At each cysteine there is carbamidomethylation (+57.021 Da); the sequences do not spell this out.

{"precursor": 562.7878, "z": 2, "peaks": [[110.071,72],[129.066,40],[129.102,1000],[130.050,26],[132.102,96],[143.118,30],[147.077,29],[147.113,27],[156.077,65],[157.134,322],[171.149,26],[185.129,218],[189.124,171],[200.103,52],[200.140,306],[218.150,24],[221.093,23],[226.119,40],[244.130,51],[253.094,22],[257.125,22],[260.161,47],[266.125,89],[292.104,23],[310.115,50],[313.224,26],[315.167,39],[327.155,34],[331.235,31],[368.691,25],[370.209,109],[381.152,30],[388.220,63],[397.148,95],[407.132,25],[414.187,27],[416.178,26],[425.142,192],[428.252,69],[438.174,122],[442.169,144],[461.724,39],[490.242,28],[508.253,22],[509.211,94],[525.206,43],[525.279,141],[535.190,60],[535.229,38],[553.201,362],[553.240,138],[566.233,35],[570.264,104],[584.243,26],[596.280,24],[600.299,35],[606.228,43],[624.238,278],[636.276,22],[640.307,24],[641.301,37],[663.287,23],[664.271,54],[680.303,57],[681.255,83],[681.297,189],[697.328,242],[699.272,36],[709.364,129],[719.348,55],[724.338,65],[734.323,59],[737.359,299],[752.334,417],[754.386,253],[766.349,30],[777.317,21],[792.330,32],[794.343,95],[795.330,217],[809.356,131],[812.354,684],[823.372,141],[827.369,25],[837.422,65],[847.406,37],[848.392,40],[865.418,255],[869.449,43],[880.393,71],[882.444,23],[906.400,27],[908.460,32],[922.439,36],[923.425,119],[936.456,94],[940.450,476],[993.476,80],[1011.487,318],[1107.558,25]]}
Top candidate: IAKN(deam)GDHQAGL
Match confidence: 0.99
Modifications: deamidation on N4; Matched intensity: 55%; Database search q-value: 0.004; Protein: NADH dehydrogenase [ubiquinone] 1 alpha subcomplex subunit 10, mitochondrial (nuo-4, Q21233); Location: 377-387; Organism: Caenorhabditis elegans; Observed mass: 1123.561 Da
Fragment assignments: 132.10 (y1+) | 189.12 (y2+) | 260.16 (y3+) | 388.22 (y4+) | 525.28 (y5+) | 640.31 (y6+) | 697.33 (y7+) | 812.35 (y8+) | 940.45 (y9+) | 1011.49 (y10+) | 185.13 (b2+) | 313.22 (b3+) | 428.25 (b4+) | 600.30 (b6+) | 737.36 (b7+) | 865.42 (b8+) | 936.46 (b9+) | 993.48 (b10+) | 370.21 (y4-H2O+) | 508.25 (y5-NH3+) | 680.30 (y7-NH3+) | 794.34 (y8-H2O+) | 795.33 (y8-NH3+) | 922.44 (y9-H2O+) | 923.43 (y9-NH3+) | 461.72 (y9-H2O++) | 719.35 (b7-H2O+) | 847.41 (b8-H2O+) | 848.39 (b8-NH3+) | 157.13 (a2+) | 709.36 (a7+) | 837.42 (a8+) | 908.46 (a9+) | 129.07 (int. AG) | 200.10 (int. QA) | 200.14 (int. AK) | 244.13 (int. KN(deam)) | 253.09 (int. DH) | 257.13 (int. QAG) | 266.13 (int. HQ) | 310.12 (int. GDH) | 315.17 (int. AKN(deam)) | 381.15 (int. DHQ) | 416.18 (int. KN(deam)GD) | 425.14 (int. N(deam)GDH) | 438.17 (int. GDHQ) | 110.07 (H immonium)

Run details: Origin (species): Caenorhabditis elegans. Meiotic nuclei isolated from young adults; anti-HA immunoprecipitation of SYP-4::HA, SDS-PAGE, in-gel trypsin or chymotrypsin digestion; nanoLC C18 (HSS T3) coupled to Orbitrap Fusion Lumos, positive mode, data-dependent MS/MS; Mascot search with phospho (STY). Experimental condition: strain: syp-4::ha(ie29); gfp::cosa-1(meIs8); genotype: HA-tagged SYP-4, GFP-tagged COSA-1; material: meiotic nuclei from germline; time: young adult (48 hours after L1); medium: peptone-enriched nematode growth medium with E. coli OP50; treatment: bait: anti-HA antibody (SYP-4::HA); extract: anti-HA immunoprecipitation, in-gel digestion. Proteins were subjected to digestion with chymotrypsin.